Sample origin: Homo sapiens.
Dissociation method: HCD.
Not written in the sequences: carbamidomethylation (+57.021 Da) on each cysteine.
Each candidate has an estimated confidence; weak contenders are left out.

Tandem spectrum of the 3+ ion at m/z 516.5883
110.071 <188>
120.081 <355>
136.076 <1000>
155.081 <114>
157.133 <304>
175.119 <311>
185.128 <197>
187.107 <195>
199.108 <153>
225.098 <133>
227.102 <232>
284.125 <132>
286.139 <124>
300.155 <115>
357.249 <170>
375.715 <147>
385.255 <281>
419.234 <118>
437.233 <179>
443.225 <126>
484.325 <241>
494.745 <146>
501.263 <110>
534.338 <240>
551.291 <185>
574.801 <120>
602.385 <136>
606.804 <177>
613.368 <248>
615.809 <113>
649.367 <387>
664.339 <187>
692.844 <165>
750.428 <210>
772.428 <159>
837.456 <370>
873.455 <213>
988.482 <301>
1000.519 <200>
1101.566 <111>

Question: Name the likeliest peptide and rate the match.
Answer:
1. YGPEIDSHDFVLR, firm

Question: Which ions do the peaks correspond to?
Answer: 175.12 = y1 | 534.34 = y4 | 649.37 = y5 | 873.46 = y7 | 437.23 = y7 2+ | 988.48 = y8 | 494.75 = y8 2+ | 1101.57 = y9 | 551.29 = y9 2+ | 615.81 = y10 2+ | 664.34 = y11 2+ | 443.23 = y11 3+ | 692.84 = y12 2+ | 606.80 = y10-H2O 2+ | 155.08 = internal GP | 199.11 = internal PE-CO | 225.10 = internal SH | 227.10 = internal PE | 284.13 = internal GPE | 110.07 = Imm-H | 120.08 = Imm-F | 136.08 = Imm-Y